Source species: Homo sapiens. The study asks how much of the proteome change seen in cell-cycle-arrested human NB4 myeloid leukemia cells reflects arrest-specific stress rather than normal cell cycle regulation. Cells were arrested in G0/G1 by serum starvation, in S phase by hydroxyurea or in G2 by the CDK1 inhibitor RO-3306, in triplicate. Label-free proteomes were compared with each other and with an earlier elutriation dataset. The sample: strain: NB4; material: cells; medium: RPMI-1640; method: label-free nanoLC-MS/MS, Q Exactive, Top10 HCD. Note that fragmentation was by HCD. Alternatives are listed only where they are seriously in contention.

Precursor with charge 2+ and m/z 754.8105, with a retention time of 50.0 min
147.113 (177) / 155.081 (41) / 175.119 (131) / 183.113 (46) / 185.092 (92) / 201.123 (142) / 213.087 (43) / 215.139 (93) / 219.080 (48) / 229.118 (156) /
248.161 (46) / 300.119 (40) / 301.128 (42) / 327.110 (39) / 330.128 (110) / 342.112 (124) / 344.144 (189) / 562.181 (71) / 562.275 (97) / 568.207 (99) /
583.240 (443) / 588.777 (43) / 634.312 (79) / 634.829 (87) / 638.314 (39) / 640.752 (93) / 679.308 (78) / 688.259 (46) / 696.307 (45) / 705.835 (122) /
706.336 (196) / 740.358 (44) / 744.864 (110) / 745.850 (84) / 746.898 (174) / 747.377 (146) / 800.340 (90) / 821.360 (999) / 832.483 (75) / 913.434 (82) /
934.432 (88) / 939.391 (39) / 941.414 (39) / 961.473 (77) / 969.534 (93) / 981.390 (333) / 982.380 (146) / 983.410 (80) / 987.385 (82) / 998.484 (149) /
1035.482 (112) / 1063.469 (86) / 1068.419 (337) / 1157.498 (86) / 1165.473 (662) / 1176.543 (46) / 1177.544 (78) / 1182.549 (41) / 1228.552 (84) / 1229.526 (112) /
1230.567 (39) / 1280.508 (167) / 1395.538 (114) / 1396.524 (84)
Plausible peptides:
1. LDDPSC(+57.02)PRPEC(+57.02)Y | secure
Formula: C62H93N17O23S2; Intensity explained: 51%
Peaks accounted for:
- 342.112: y2
- 568.207: y4
- 821.360: y6
- 981.390: y7
- 1068.419: y8
- 1165.473: y9
- 583.240: y9^2+
- 1280.508: y10
- 640.752: y10^2+
- 1395.538: y11
- 229.118: b2
- 344.144: b3
- 688.259: b6
- 941.414: b8
- 201.123: a2
- 185.092: internal-PS
- 213.087: internal-DP
- 300.119: internal-DPS